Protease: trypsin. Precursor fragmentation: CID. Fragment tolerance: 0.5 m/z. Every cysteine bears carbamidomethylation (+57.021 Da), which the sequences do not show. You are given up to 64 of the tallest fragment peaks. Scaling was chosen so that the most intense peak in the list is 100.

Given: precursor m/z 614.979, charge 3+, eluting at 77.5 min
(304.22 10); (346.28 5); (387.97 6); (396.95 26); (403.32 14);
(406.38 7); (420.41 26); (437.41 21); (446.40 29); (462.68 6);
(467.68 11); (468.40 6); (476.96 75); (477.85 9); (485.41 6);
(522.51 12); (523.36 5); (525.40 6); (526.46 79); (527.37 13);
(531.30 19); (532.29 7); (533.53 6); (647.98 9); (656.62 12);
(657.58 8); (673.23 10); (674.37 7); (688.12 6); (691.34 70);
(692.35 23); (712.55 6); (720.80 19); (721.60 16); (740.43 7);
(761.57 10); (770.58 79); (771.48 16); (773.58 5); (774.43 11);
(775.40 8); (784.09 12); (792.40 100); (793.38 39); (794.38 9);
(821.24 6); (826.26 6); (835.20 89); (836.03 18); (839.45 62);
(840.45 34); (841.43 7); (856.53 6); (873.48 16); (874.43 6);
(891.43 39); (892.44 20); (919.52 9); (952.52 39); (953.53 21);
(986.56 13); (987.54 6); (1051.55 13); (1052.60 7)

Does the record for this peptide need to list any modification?
Reportable modification: yes; oxidation on M1.

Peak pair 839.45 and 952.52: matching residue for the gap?
Measured gap 113.07 versus residue mass 113.08: a match to leucine or isoleucine (L/I).

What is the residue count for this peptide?
Length: 16 residues.

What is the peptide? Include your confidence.
M[Oxidation]THIPSGVIVTCQVER
Conf.: confident

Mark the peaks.
  304.22 y2
  346.28 y5++
  396.95 y6++
  403.32 y3
  420.41 b8++
  446.40 y7++
  476.96 b9++
  526.46 b10++
  531.30 y4
  532.29 y4 M+1
  647.98 b12-H2O++
  691.34 y5
  692.35 y5 M+1
  740.43 b7
  761.57 b14-H2O++
  770.58 b14++
  774.43 y6-H2O
  792.40 y6
  793.38 y6 M+1
  835.20 b15++
  839.45 b8
  840.45 b8 M+1
  873.48 y7-H2O
  891.43 y7
  892.44 y7 M+1
  952.52 b9
  953.53 b9 M+1
  986.56 y8-H2O
  1051.55 b10
  1052.60 b10 M+1

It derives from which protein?
Peptide chain release factor 2 (prfB, Q6MMY2, Bdellovibrio bacteriovorus), residues 211 to 226.

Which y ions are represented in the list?
y2, y3, y4, y5, y6 and y7.

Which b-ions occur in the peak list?
b7, b8, b9, b10, b14 and b15.